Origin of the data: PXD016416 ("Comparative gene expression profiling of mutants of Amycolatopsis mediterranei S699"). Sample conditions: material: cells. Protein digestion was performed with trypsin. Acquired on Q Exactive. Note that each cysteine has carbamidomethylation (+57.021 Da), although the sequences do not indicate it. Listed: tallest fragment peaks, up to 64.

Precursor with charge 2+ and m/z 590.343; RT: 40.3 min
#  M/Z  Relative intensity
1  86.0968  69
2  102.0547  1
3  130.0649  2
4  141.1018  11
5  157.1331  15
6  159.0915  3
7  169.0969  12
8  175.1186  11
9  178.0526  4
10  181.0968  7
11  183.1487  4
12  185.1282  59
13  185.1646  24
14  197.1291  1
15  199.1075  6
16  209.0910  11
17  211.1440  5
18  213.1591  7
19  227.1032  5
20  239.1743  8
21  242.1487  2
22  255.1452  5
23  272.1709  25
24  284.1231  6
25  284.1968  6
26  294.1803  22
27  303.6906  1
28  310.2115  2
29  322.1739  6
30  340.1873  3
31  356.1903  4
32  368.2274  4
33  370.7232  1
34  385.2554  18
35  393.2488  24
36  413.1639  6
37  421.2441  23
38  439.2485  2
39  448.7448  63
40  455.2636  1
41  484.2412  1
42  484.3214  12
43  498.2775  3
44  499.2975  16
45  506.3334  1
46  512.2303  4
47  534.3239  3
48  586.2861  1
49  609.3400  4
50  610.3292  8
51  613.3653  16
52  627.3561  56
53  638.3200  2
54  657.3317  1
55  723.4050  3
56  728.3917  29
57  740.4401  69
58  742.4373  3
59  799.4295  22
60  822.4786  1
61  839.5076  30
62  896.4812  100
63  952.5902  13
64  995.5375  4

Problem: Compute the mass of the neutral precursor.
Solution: That works out to 1178.671 Da: (m/z − 1.00728) × 2.

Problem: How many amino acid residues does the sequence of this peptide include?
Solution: The peptide is 11 residues long.

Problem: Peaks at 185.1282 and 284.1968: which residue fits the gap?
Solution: The interval measures 99.0686 and matches valine (V), residue mass 99.0684.

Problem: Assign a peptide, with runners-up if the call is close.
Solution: LAVPADEVPLR
Assignment confidence: 95%
Lower-ranked matches: none close

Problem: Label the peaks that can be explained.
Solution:
* 86.0968 = immonium L/I
* 102.0547 = immonium E
* 141.1018 = internal-PA-CO
* 157.1331 = a2
* 169.0969 = internal-PA
* 175.1186 = y1
* 183.1487 = internal-PL-CO
* 185.1282 = b2
* 197.1291 = internal-VP
* 211.1440 = internal-PL
* 284.1231 = internal-PAD
* 284.1968 = b3
* 310.2115 = internal-VPL
* 356.1903 = y6-NH3²⁺
* 368.2274 = y3-NH3
* 385.2554 = y3
* 413.1639 = internal-PADE
* 448.7448 = y8²⁺
* 484.3214 = y4
* 498.2775 = y9²⁺
* 512.2303 = internal-PADEV
* 613.3653 = y5
* 728.3917 = y6
* 799.4295 = y7
* 896.4812 = y8
Likely co-fragmented peptide: EPIVIQNIPR/2 at m/z 589.85, with b2 227.1032, y2 272.1709, b3 340.1873, y4 499.2975, y5 627.3561, y6 740.4401, y7 839.5076, y8 952.5902